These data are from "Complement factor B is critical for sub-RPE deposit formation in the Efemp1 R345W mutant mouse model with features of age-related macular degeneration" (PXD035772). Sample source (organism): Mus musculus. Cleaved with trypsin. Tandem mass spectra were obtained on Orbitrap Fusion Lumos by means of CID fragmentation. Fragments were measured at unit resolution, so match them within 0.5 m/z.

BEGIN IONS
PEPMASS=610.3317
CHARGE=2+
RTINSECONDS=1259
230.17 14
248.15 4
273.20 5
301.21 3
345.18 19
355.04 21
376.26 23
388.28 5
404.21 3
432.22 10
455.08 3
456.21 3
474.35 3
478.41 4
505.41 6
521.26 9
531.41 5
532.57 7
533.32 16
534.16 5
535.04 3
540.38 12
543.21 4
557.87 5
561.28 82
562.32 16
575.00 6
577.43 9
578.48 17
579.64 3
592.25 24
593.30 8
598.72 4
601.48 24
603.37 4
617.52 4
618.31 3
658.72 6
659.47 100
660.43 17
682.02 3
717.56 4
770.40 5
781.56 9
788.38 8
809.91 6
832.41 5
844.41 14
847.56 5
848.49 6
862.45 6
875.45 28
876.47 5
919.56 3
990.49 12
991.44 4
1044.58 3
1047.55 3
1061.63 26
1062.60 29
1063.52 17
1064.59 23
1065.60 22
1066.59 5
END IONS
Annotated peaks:
376.26 y1
505.41 y2
562.32 y3
659.47 y4
788.38 y5
875.45 y6
345.18 b1
432.22 b2
561.28 b3
844.41 b6
770.40 y5-H2O
543.21 b3-H2O
404.21 a2
533.32 a3
601.48 precursor-H2O++
660.43 y4 isotope
876.47 y6 isotope
Sequence: (tmt)-DSEPGEK(tmt)
Conf.: 99%
Modified residues: a TMT 6/10/11-plex tag on the N-terminus and a TMT 6/10/11-plex tag on K7; Calculated monoisotopic mass: 1218.6498 Da; Precursor mass error: -0.8 ppm; Cleavages seen: 6 of 6; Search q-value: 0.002; Source protein: Swi5-dependent recombination DNA repair protein 1 homolog (Sfr1, Q8BP27); Observed mass: 1218.649 Da; Order not shown by the fragments: none